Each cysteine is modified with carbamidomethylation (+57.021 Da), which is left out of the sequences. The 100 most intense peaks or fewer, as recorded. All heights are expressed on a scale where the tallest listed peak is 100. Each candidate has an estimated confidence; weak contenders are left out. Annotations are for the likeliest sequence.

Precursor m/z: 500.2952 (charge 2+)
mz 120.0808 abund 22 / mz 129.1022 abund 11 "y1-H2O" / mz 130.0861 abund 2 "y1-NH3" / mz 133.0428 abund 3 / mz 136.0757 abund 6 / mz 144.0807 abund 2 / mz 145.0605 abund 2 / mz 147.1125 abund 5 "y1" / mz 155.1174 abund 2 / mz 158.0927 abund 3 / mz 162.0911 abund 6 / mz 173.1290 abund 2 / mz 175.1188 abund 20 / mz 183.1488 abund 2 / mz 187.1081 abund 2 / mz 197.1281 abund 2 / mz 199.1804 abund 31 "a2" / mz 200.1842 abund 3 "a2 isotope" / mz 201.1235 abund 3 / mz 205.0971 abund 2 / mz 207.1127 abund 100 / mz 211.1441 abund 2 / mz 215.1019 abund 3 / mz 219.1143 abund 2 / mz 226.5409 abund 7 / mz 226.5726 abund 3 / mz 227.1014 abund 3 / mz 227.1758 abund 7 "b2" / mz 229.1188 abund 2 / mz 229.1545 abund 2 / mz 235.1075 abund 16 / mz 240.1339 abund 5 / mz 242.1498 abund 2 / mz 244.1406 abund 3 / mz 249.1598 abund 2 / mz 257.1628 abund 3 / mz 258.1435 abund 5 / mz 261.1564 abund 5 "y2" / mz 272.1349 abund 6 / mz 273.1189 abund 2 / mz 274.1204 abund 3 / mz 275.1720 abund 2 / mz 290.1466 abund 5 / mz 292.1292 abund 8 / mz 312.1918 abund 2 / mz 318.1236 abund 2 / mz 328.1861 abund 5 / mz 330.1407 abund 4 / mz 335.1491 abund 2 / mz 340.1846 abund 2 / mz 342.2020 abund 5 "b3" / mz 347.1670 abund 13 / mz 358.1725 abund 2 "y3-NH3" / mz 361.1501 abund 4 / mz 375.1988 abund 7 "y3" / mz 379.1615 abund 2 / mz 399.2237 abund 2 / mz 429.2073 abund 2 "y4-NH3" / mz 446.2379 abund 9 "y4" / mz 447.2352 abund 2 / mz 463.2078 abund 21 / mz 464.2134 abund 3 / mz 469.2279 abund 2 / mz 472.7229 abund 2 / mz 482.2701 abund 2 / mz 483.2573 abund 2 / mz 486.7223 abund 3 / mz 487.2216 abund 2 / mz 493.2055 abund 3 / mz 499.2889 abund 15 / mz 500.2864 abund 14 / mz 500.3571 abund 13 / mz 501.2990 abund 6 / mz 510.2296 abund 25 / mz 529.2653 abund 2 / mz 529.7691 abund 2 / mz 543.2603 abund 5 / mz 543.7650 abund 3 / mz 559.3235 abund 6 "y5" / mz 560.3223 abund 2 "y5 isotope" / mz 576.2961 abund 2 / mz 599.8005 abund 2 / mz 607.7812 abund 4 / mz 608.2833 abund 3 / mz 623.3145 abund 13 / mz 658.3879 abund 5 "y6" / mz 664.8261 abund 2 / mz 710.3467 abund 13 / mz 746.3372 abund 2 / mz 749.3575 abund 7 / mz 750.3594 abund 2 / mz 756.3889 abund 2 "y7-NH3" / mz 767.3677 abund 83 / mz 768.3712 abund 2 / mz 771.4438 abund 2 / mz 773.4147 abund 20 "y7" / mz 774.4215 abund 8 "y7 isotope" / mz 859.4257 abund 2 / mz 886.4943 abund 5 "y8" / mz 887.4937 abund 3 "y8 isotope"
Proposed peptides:
  IIDVLANNK | 99%
Mods: none
Formula: C44H78N12O14
Theoretical neutral mass: 998.5760 Da
Precursor error: -0.2 ppm
Matched intensity: 20%
Backbone bonds with an ion: 8 of 8
Source protein: Mg/Co/Ni transporter MgtE with CBS domain (Ferpe_1501, H9UDH7)
Species: Fervidobacterium pennivorans
Order not fixed by the main ion series: none

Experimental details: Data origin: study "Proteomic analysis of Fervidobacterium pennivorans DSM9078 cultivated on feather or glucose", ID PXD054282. The biological source of the sample is Fervidobacterium pennivorans DSM 9078. Recorded for this sample: strain: DSM 9078; genome: CP003260. The digest was prepared with trypsin. Which instrument? Orbitrap Exploris 480.